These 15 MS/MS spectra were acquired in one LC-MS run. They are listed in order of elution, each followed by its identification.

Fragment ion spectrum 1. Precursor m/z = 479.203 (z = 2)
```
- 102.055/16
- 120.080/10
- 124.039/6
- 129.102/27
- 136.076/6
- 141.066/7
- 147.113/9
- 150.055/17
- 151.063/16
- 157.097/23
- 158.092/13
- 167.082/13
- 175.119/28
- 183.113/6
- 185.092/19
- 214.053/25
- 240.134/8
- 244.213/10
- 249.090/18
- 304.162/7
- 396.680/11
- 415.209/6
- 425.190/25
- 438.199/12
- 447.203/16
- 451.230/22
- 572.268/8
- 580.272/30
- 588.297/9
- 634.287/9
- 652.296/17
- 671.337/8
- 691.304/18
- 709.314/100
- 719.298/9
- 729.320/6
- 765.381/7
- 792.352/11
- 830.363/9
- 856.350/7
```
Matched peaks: 175.12 y1 +R; 304.16 y2 +E; 451.23 y3 +F; 580.27 y4 +E; 709.31 y5 +E; 856.35 y6 +M[Oxidation]; 249.09 b2 +TM[Oxidation]; 158.09 y1-NH3; 691.30 y5-H2O; 792.35 y6-CH4SO; 185.09 b2-CH4SO; 447.20 precursor-CH4SO++; 102.06 imm(E); 120.08 imm(F)
Candidate peptides: {"TM[Oxidation]EEFER": 0.99}
Theoretical neutral mass: 956.3909 Da
Explained intensity: 50%
Probable second peptide in the scan: NAEKEVIEQM[Oxidation]TK (3+), giving 147.11 y1; 572.27 b5; 652.30 y5; 671.34 b6; 765.38 y6

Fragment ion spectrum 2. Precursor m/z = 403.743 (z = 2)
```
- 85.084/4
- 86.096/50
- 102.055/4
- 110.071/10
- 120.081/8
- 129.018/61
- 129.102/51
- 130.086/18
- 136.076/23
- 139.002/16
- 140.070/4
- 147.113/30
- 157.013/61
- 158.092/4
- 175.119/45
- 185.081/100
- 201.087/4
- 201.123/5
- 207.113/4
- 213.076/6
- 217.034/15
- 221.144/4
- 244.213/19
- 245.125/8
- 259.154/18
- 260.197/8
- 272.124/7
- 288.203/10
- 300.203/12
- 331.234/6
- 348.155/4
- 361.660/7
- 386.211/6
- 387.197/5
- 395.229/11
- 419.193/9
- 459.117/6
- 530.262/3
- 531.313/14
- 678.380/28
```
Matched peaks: 147.11 y1 +K; 260.20 y2 +L; 331.23 y3 +A; 531.31 y5 +AE; 678.38 y6 +F; 129.10 y1-H2O; 130.09 y1-NH3; 530.26 b5-NH3; 395.23 precursor-NH3++; 272.12 internal-AEA; 348.16 internal-FAE; 419.19 internal-FAEA; 86.10 imm(L/I); 102.06 imm(E); 120.08 imm(F)
Candidate peptides: {"KFAEALK": 0.99}
Theoretical neutral mass: 805.4698 Da
Explained intensity: 35%

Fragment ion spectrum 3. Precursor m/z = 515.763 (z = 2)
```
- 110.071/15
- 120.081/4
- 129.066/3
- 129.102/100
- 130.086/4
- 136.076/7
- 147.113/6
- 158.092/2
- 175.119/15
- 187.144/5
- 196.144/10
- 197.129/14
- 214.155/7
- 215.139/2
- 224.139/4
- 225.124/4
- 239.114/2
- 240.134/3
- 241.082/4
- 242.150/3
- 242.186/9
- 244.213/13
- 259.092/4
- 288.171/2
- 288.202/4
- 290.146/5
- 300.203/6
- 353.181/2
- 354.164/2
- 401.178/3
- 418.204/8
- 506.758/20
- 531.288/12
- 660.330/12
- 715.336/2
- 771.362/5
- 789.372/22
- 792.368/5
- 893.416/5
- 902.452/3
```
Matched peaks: 175.12 y1 +R; 290.15 y2 +D; 418.20 y3 +Q; 531.29 y4 +L; 660.33 y5 +E; 789.37 y6 +E; 902.45 y7 +L; 242.15 b2 +QL; 158.09 y1-NH3; 401.18 y3-NH3; 771.36 y6-H2O; 224.14 b2-H2O; 225.12 b2-NH3; 353.18 b3-H2O; 354.16 b3-NH3; 214.16 a2; 506.76 precursor-H2O++
Candidate peptides: {"QLEELQDR": 0.99}
Theoretical neutral mass: 1029.5091 Da
Explained intensity: 36%

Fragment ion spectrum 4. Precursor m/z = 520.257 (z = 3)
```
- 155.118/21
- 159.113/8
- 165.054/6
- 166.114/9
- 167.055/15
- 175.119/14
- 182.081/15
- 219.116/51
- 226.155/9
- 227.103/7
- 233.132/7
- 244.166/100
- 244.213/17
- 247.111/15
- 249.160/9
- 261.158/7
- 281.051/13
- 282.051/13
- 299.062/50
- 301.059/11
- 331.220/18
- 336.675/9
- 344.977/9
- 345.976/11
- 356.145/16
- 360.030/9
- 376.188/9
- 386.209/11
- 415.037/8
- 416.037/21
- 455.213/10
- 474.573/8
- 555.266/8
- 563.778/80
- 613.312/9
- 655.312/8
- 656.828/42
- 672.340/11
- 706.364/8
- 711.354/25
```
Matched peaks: 175.12 y1 +R; 331.22 y2 +R; 166.11 y2++; 672.34 y5 +PED; 336.68 y5++; 386.21 y6++ +V; 563.78 y9++ +PEE; 613.31 y10++ +V; 656.83 y11++ +S; 706.36 y12++ +V; 247.11 b2 +M[Oxidation]V; 655.31 y5-NH3; 555.27 y9-NH3++; 219.12 a2; 227.10 internal-PE; 356.15 internal-PEE; 455.21 internal-VPEE
Candidate peptides: {"M[Oxidation]VSVPEEVPEDRR": 0.99}
Theoretical neutral mass: 1557.7457 Da
Explained intensity: 45%

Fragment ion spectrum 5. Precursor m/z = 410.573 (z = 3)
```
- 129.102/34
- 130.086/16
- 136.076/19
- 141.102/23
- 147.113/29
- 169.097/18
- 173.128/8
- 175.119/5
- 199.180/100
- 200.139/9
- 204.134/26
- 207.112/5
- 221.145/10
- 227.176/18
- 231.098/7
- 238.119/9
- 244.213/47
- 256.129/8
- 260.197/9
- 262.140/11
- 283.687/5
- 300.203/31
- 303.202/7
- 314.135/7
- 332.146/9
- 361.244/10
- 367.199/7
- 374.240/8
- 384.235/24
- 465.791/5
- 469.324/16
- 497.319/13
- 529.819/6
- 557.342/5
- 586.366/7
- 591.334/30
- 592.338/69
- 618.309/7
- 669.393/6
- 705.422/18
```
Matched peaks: 147.11 y1 +K; 367.20 y7++; 384.24 b3 +RLN; 497.32 b4 +I; 129.10 y1-H2O; 130.09 y1-NH3; 200.14 y2-H2O; 669.39 y7-CH4SO; 469.32 a4
Candidate peptides: {"RLNIPM[Oxidation]TAVAK": 0.90}
Theoretical neutral mass: 1228.6962 Da
Explained intensity: 22%

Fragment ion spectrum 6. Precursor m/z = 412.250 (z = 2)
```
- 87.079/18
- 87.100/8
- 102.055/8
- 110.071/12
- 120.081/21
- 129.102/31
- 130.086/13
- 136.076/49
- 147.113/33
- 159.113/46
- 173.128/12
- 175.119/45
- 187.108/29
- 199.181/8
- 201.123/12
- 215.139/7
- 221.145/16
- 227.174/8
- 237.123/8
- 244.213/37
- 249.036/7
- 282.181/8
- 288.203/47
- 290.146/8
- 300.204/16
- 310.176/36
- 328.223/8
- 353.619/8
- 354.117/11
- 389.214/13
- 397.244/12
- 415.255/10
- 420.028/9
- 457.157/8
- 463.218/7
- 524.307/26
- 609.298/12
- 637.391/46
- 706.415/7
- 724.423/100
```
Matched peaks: 147.11 y1 +K; 310.18 y2 +Y; 524.31 y4 +IT; 637.39 y5 +L; 724.42 y6 +S; 187.11 b2 +VS; 129.10 y1-H2O; 130.09 y1-NH3; 706.42 y6-H2O; 282.18 b3-H2O; 159.11 a2; 173.13 internal-SL-CO; 199.18 internal-LI-CO; 201.12 internal-SL; 215.14 internal-IT; 227.17 internal-LI; 328.22 internal-LIT; 415.26 internal-SLIT; 136.08 imm(Y)
Candidate peptides: {"VSLITYK": 0.99}
Theoretical neutral mass: 822.4851 Da
Explained intensity: 60%

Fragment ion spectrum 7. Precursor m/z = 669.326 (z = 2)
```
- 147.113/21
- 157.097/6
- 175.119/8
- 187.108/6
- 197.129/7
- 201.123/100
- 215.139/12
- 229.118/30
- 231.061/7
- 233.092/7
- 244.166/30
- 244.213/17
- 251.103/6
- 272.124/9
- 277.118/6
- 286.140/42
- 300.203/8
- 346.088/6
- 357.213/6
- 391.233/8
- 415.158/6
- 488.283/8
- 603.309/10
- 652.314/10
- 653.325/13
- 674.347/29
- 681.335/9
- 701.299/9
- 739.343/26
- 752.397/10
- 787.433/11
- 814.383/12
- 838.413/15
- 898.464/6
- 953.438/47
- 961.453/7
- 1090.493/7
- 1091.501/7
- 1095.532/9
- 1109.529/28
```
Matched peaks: 147.11 y1 +K; 244.17 y2 +P; 391.23 y3 +F; 652.31 y5 +TC[Carbamidomethyl]; 739.34 y6 +S; 838.41 y7 +V; 953.44 y8 +D; 1109.53 y10 +GV; 229.12 b2 +DI; 286.14 b3 +G; 201.12 a2; 157.10 internal-GV; 187.11 internal-VS; 272.12 internal-GVD
Candidate peptides: {"DIGVDVSTC[Carbamidomethyl]FPK": 0.99}
Theoretical neutral mass: 1336.6333 Da
Explained intensity: 61%
Probable second peptide in the scan: YNQTHGIFEQLADNNIK (3+), giving 488.28 y4; 603.31 y5; 674.35 y6; 701.30 b6; 787.43 y7; 814.38 b7; 961.45 b8; 1090.49 b9

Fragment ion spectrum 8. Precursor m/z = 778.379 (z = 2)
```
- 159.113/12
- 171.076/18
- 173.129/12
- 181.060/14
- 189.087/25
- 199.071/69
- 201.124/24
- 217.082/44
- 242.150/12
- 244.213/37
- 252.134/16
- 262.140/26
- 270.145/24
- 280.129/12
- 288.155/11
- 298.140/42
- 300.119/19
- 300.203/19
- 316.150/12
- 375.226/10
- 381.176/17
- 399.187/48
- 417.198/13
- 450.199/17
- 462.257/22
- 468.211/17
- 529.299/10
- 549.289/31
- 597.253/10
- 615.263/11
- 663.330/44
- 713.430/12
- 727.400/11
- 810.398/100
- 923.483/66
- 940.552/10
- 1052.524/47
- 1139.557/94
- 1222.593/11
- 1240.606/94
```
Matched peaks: 262.14 y2 +DK; 375.23 y3 +I; 462.26 y4 +S; 549.29 y5 +S; 663.33 y6 +N; 810.40 y7 +F; 923.48 y8 +I; 1052.52 y9 +E; 1139.56 y10 +S; 1240.61 y11 +T; 217.08 b2 +ES; 316.15 b3 +V; 417.20 b4 +T; 1222.59 y11-H2O; 199.07 b2-H2O; 298.14 b3-H2O; 399.19 b4-H2O; 615.26 b6-H2O; 189.09 a2; 288.16 a3; 173.13 internal-VT-CO; 201.12 internal-VT
Candidate peptides: {"ESVTSEIFNSSIDK": 0.99}
Theoretical neutral mass: 1554.7413 Da
Explained intensity: 75%

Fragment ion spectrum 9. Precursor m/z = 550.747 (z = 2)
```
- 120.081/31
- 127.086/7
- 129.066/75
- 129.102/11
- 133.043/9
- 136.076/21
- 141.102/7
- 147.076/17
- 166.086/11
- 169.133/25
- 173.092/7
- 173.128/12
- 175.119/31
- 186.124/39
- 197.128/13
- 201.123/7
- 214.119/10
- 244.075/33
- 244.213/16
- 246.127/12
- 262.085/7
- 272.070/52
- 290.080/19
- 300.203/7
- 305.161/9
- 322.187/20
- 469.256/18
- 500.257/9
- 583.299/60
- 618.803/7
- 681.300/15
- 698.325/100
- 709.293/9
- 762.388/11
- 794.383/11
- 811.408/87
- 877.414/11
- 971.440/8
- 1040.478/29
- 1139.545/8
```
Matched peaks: 175.12 y1 +R; 322.19 y2 +F; 469.26 y3 +F; 583.30 y4 +N; 698.33 y5 +D; 811.41 y6 +L; 971.44 y7 +C[Carbamidomethyl]; 290.08 b2 +EC[Carbamidomethyl]; 305.16 y2-NH3; 681.30 y5-NH3; 794.38 y6-NH3; 272.07 b2-H2O; 262.09 a2; 120.08 imm(F); 133.04 imm(C(cam))
Candidate peptides: {"EC[Carbamidomethyl]LDNFFR": 0.99}
Theoretical neutral mass: 1099.4757 Da
Explained intensity: 53%
Probable second peptide in the scan: NVSLPVYDYVTHSR (3+), giving 214.12 b2; 500.26 y4; 762.39 y6; 877.41 y7; 1040.48 y8; 1139.55 y9

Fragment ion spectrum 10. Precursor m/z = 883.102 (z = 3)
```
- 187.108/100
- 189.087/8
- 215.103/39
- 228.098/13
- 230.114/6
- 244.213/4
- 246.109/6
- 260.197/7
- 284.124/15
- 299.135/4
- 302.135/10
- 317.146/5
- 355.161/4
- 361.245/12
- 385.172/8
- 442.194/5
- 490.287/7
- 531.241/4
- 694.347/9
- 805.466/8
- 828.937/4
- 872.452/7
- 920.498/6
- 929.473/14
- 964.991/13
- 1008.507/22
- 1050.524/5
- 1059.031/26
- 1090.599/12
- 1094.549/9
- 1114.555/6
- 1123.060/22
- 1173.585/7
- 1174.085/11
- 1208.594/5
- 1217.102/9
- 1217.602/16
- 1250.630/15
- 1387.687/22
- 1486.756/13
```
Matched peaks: 260.20 y2 +LK; 361.25 y3 +T; 490.29 y4 +E; 805.47 y7 +TTL; 920.50 y8 +D; 1090.60 y10 +GI; 1250.63 y11 +C[Carbamidomethyl]; 1387.69 y12 +H; 694.35 y12++; 1486.76 y13 +V; 828.94 y15++ +GI; 872.45 y16++ +S; 929.47 y17++ +N; 964.99 y18++ +A; 1008.51 y19++ +S; 1059.03 y20++ +T; 1094.55 y21++ +A; 1123.06 y22++ +G; 1173.59 y23++ +T; 1217.10 y24++ +S; 215.10 b2 +DV; 302.14 b3 +S; 531.24 b6 +TGA; 1050.52 y20-NH3++; 1114.56 y22-NH3++; 1208.59 y24-NH3++; 284.12 b3-H2O; 385.17 b4-H2O; 442.19 b5-H2O; 187.11 a2; 189.09 internal-ST; 228.10 internal-STG-H2O; 230.11 internal-TGA; 246.11 internal-STG; 317.15 internal-STGA; 1174.09 y23++ isotope; 1217.60 y24++ isotope
Candidate peptides: {"DVSTGATSANSGIVHC[Carbamidomethyl]GIDTTLETLK": 0.99}
Theoretical neutral mass: 2646.2807 Da
Explained intensity: 98%

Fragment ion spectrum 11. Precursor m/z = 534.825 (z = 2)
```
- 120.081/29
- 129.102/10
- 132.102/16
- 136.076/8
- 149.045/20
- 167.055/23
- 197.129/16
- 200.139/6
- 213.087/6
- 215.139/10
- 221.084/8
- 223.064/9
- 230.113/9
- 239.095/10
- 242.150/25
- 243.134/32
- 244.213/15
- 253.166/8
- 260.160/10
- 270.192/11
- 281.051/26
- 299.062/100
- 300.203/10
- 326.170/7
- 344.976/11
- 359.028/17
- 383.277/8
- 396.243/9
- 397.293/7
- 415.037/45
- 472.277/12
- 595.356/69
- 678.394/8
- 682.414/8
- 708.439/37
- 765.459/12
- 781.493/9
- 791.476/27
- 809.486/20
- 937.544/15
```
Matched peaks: 132.10 y1 +I; 260.16 y2 +Q; 270.19 b2 +IR; 383.28 b3 +I; 595.36 b5 +PD; 708.44 b6 +L; 809.49 b7 +T; 937.54 b8 +Q; 242.15 y2-H2O; 243.13 y2-NH3; 253.17 b2-NH3; 791.48 b7-H2O; 396.24 b7-H2O++; 781.49 a7; 326.17 internal-IPD
Candidate peptides: {"IRIPDLTQI": 0.99}
Theoretical neutral mass: 1067.6339 Da
Explained intensity: 41%

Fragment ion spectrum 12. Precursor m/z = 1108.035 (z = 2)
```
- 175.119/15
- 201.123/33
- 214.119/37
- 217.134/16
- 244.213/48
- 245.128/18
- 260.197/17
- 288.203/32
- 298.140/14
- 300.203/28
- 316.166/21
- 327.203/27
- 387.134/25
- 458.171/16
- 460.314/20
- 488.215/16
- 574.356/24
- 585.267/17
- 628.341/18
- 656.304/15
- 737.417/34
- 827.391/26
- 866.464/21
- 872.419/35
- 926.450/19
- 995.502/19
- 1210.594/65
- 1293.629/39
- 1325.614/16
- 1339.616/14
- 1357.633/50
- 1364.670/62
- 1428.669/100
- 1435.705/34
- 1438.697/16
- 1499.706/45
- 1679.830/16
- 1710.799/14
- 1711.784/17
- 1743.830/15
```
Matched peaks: 260.20 y2 +LK; 460.31 y4 +SL; 574.36 y5 +N; 737.42 y6 +Y; 866.46 y7 +E; 995.50 y8 +E; 1210.59 y10 +TN; 1357.63 y11 +M[Oxidation]; 1428.67 y12 +A; 1499.71 y13 +A; 1743.83 y15 +PF; 872.42 y15++; 201.12 b2 +LS; 1293.63 y11-CH4SO; 1339.62 y11-H2O; 1364.67 y12-CH4SO; 1435.71 y13-CH4SO; 1679.83 y15-CH4SO; 217.13 internal-PF-CO; 245.13 internal-PF; 316.17 internal-PFA
Candidate peptides: {"LSVDGPFAAM[Oxidation]TNEEYNSLLK": 0.99}
Theoretical neutral mass: 2214.0515 Da
Explained intensity: 62%

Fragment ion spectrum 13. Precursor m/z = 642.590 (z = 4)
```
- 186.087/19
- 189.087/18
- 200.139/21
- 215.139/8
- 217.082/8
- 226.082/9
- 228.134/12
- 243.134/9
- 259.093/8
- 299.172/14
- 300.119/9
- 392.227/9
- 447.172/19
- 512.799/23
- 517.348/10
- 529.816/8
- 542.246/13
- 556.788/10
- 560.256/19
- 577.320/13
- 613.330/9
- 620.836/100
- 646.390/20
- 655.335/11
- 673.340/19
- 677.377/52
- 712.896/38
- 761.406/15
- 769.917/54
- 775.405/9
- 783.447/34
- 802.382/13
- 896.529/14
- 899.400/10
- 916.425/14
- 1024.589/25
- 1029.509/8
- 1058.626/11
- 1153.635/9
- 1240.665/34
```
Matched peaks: 517.35 y4; 646.39 y5 +E; 783.45 y6 +H; 392.23 y6++; 896.53 y7 +L; 1024.59 y9 +GA; 512.80 y9++; 1153.64 y10 +E; 577.32 y10++; 1240.67 y11 +S; 620.84 y11++; 677.38 y12++ +I; 712.90 y13++ +A; 769.92 y14++ +N; 189.09 b2 +TS; 447.17 b4 +EE; 560.26 b5 +L; 673.34 b6 +L; 802.38 b7 +E; 916.43 b8 +N; 1029.51 b9 +I; 200.14 y3-NH3++; 761.41 y14-NH3++; 300.12 b3-H2O; 542.25 b5-H2O; 655.34 b6-H2O; 899.40 b8-NH3; 186.09 internal-NA; 215.14 internal-TL; 217.08 internal-SE; 228.13 internal-NI; 243.13 internal-EL; 259.09 internal-EE; 299.17 internal-INA
Candidate peptides: {"TSEELLENINAISEGALHETLRK": 0.99}
Theoretical neutral mass: 2566.3239 Da
Explained intensity: 93%

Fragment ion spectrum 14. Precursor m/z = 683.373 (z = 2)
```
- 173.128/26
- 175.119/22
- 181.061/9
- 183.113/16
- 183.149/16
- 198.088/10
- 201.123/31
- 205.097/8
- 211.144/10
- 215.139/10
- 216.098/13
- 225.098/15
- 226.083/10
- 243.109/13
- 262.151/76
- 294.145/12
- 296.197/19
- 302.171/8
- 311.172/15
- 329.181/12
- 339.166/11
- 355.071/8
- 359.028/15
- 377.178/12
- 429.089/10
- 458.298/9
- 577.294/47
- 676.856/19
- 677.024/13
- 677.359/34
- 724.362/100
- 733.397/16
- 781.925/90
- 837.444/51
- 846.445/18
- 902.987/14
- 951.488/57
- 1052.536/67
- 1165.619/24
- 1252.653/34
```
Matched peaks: 175.12 y1 +R; 262.15 y2 +S; 377.18 y3 +D; 577.29 y5 +SI; 724.36 y6 +F; 837.44 y7 +L; 951.49 y8 +N; 1052.54 y9 +T; 1165.62 y10 +L; 1252.65 y11 +S; 201.12 b2 +IS; 183.11 b2-H2O; 296.20 b3-H2O; 173.13 a2; 198.09 internal-TN-H2O; 215.14 internal-LT; 216.10 internal-TN; 302.17 internal-SLT; 311.17 internal-LTN-H2O; 329.18 internal-LTN
Candidate peptides: {"ISLTNLFSIDSR": 0.99}
Theoretical neutral mass: 1364.7300 Da
Explained intensity: 65%

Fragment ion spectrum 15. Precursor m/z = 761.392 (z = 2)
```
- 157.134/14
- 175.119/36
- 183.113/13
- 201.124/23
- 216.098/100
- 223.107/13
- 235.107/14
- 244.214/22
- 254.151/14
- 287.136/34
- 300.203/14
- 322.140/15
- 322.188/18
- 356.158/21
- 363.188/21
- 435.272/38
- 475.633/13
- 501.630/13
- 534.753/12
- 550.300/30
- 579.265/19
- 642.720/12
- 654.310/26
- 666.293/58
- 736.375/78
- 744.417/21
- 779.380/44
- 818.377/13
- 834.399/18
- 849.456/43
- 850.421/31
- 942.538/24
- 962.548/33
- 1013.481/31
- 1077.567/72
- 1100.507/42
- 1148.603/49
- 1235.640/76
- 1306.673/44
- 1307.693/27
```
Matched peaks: 175.12 y1 +R; 322.19 y2 +F; 435.27 y3 +L; 550.30 y4 +D; 736.38 y5 +W; 849.46 y6 +I; 962.55 y7 +L; 1077.57 y8 +D; 1148.60 y9 +A; 1235.64 y10 +S; 1306.67 y11 +A; 216.10 b2 +TN; 287.14 b3 +A; 356.16 b4-H2O
Candidate peptides: {"TNASADLIWDLFR": 0.99}
Theoretical neutral mass: 1520.7623 Da
Explained intensity: 54%
Probable second peptide in the scan: QSLDNLYYALSYALSSESEK (3+), giving 363.19 y3; 579.27 y5; 666.29 y6; 779.38 y7; 834.40 b7; 850.42 y8; 1013.48 y9; 1100.51 y10

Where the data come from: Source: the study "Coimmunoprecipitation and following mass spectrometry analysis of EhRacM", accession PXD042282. Source organism: Entamoeba histolytica HM-1:IMSS. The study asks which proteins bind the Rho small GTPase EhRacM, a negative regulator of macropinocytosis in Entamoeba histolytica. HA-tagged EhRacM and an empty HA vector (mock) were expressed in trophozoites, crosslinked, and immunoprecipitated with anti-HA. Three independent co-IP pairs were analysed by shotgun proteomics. Sample details: strain: HM-1:IMSS; material: trophozoites; genotype: HA-EhRacM overexpression; treatment: DSP crosslinking; medium: BIS medium; extract: anti-HA co-immunoprecipitation eluate. Digested with trypsin. Run on Orbitrap Fusion Lumos.